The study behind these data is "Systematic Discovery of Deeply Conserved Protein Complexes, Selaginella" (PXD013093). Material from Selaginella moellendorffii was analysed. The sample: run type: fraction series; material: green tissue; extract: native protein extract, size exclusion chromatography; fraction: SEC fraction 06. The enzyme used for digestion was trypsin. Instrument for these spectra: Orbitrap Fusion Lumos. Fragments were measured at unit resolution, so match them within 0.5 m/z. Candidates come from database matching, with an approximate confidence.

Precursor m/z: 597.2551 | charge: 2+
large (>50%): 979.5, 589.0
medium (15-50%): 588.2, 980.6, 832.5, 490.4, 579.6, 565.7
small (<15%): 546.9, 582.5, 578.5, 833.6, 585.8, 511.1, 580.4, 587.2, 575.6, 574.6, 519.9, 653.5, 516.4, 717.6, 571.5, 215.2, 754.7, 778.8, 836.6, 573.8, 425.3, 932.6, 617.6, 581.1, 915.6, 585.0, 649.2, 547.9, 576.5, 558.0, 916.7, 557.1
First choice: TLM[+15.9949]DEYYDK - firm
Modifications: oxidation on M3; Chemical formula: C52H76N10O20S; Theoretical neutral mass: 1192.4958 Da; Source protein: Fiber protein Fb15 (SELMODRAFT_78322, D8QW09); Position in protein: 37-45; Organism: Selaginella moellendorffii
Fragment matches:
979.5	y7
980.6	y7 iso1
832.5	y6
490.4	y7²⁺
546.9	y8²⁺
833.6	y6 iso1
717.6	y5
571.5	y4-NH3
215.2	b2
425.3	y3
932.6	b7